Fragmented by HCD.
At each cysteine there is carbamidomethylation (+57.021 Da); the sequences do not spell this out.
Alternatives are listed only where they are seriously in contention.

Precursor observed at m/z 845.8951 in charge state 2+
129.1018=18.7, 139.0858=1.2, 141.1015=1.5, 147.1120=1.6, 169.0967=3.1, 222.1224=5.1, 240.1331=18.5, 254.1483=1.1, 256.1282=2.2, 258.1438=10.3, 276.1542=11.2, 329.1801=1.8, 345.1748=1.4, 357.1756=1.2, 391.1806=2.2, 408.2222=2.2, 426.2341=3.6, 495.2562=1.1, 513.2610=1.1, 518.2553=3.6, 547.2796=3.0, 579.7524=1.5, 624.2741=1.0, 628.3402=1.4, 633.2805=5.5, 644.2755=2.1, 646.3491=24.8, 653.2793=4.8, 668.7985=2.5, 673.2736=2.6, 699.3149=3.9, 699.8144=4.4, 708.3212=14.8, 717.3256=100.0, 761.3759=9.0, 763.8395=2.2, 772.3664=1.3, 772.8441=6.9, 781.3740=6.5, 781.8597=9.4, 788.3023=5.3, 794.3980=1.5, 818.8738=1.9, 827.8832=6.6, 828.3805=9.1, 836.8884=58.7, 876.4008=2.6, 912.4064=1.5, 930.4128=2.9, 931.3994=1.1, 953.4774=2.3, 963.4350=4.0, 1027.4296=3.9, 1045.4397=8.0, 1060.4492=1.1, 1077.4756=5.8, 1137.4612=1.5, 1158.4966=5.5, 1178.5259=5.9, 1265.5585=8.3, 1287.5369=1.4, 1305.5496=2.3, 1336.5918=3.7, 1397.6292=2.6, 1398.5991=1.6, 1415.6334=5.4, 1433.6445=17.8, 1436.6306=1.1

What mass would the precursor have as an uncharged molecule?
Neutral mass: 1689.776 Da; formula: (m/z − 1.00728) × 2.

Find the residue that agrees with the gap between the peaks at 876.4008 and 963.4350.
That is a gap of 87.0342, so it matches serine (S) (residue mass 87.0320).

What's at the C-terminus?
Lysine, written K.

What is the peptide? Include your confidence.
EKPASTNSDDVRDEK
Assignment confidence: 99%
Not ruled out: none in contention

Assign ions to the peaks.
147.1120 is y1, 276.1542 is y2, 391.1806 is y3, 547.2796 is y4, 646.3491 is y5, 761.3759 is y6, 876.4008 is y7, 963.4350 is y8, 1077.4756 is y9, 1178.5259 is y10, 1265.5585 is y11, 633.2805 is y11²⁺, 1336.5918 is y12, 668.7985 is y12²⁺, 1433.6445 is y13, 717.3256 is y13²⁺, 781.3740 is y14²⁺, 258.1438 is b2, 426.2341 is b4, 513.2610 is b5, 930.4128 is b9, 1045.4397 is b10, 1415.6334 is b13, 708.3212 is b13²⁺, 772.8441 is b14²⁺, 129.1018 is y1-H2O, 628.3402 is y5-H2O, 1060.4492 is y9-NH3, 624.2741 is y11-H2O²⁺, 772.3664 is y14-H2O²⁺, 240.1331 is b2-H2O, 408.2222 is b4-H2O, 495.2562 is b5-H2O, 912.4064 is b9-H2O, 1027.4296 is b10-H2O, 1397.6292 is b13-H2O, 1398.5991 is b13-NH3, 699.3149 is b13-H2O²⁺, 763.8395 is b14-H2O²⁺, 836.8884 is precursor-H2O²⁺, 141.1015 is internal PA-CO, 169.0967 is internal PA, 256.1282 is internal PAS, 357.1756 is internal PAST, 699.8144 is b13-H2O²⁺ iso1

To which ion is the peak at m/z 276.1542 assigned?
mz=276.1542; ion=y2; description=the last 2 residues (EK), charge 1+

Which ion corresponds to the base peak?
It is y13²⁺ at m/z 717.3256: the last 13 residues (PASTNSDDVRDEK), charge 2+.

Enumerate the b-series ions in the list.
b2, b4, b5, b9, b10, b13 and b14.